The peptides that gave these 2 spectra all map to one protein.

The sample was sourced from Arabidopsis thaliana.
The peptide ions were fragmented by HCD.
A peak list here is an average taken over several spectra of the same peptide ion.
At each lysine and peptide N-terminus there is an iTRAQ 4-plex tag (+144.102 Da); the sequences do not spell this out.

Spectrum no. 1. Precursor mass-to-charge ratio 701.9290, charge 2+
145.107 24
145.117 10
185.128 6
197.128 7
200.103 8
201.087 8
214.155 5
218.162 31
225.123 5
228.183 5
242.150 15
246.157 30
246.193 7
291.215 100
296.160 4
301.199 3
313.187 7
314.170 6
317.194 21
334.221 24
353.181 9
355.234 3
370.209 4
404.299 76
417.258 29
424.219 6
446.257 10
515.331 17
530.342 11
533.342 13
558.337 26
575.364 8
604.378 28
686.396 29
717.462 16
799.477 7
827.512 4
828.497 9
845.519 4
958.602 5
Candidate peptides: {"TAQLQLAEIK": 0.99}
Explained peaks:
| m/z | ion |
|---|---|
| 291.22 | y1 |
| 404.30 | y2 |
| 218.16 | a1 |
| 246.16 | b1 |
| 686.40 | b5 |
| 417.26 | a3 |
| 604.38 | y4 |
| 558.34 | b4 |
| 145.11 | tag ion |
| 317.19 | b2 |
| 515.33 | y3-H2O |
| 717.46 | y5 |
| 242.15 | int QL |
| 533.34 | y3 |
| 530.34 | a4 |
| 828.50 | y6-NH3 |
| 200.10 | int AQ |
| 201.09 | int AE |
| 799.48 | b6 |
| 313.19 | int AQL |
| 314.17 | int LAE |
| 185.13 | int LA |
| 214.16 | int QL-CO |
| 958.60 | y7 |
| 845.52 | y6 |
| 827.51 | y6-H2O |
| 370.21 | int QLQ |
| 296.16 | int LAE-H2O |
| 355.23 | int LQL |

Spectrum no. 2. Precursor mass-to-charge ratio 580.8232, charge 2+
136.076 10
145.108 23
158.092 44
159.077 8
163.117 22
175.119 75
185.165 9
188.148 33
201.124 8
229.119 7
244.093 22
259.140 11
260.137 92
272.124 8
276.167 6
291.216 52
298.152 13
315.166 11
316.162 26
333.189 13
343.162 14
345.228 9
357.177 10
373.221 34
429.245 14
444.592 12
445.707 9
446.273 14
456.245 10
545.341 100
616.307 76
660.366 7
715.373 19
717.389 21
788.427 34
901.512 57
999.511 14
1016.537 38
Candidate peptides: {"N(+0.98)LAGDVIGTR": 0.99}
Explained peaks:
| m/z | ion |
|---|---|
| 545.34 | y5 |
| 260.14 | b1 |
| 616.31 | b5 |
| 175.12 | y1 |
| 901.51 | y9 |
| 158.09 | y1-NH3 |
| 788.43 | y8 |
| 373.22 | b2 |
| 316.16 | y3-NH3 |
| 145.11 | tag ion |
| 244.09 | int AGD |
| 717.39 | y7 |
| 715.37 | b6 |
| 343.16 | int AGDV |
| 429.25 | y4-NH3 |
| 446.27 | y4 |
| 333.19 | y3 |
| 259.14 | y2-NH3 |
| 357.18 | int LAGD |
| 345.23 | a2 |
| 159.08 | int GT |
| 272.12 | int GDV |
| 660.37 | y6 |
| 276.17 | y2 |

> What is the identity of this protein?
Chlorophyll a-b binding protein CP29.1, chloroplastic (LHCB4.1, Q07473).

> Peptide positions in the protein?
NLAGDVIGTR (104-113), TAQLQLAEIK (235-244).

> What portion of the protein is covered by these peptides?
A total of 20 of 290 residues (7%).